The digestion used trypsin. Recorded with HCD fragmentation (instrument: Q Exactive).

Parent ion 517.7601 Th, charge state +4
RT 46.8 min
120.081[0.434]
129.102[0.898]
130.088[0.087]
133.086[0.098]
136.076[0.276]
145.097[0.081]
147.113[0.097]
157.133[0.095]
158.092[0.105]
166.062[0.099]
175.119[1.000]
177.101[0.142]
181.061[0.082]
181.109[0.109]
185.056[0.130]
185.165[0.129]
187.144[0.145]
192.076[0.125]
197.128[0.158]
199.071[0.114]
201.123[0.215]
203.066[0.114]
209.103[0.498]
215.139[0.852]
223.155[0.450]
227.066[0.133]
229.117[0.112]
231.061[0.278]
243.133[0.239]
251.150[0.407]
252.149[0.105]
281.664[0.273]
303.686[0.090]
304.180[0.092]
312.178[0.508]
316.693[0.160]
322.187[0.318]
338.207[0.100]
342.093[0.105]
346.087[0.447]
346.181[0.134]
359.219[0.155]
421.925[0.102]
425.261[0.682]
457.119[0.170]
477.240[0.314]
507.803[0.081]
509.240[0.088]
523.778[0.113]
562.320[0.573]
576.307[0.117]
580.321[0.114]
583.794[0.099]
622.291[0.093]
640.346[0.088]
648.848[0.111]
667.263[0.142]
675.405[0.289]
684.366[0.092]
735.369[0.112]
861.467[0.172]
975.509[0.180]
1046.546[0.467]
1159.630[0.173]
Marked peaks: 175.12 y1 | 312.18 y2 | 425.26 y3 | 562.32 y4 | 281.66 y4^2 | 675.41 y5 | 338.21 y5^2 | 861.47 y7 | 975.51 y8 | 1046.55 y9 | 523.78 y9^2 | 1159.63 y10 | 580.32 y10^2 | 648.85 y11^2 | 684.37 y12^2 | 243.13 b2 | 158.09 y1-NH3 | 215.14 a2 | 181.11 internal-AH-CO | 201.12 internal-DI-CO | 203.07 internal-DD-CO | 209.10 internal-AH | 223.16 internal-HI-CO | 229.12 internal-DI | 231.06 internal-DD | 251.15 internal-HI | 322.19 internal-IAH | 346.09 internal-DDD
Best match: LEDDDIAHIANGELHIHR
How sure: firm
Calculated monoisotopic mass: 2067.0134 Da | Error: -1.0 ppm | Share of listed intensity explained: 62% | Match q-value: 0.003 | Measured neutral mass: 2067.011 Da | Stretches of unproven order: L1-E2, D3-I6, G12-E13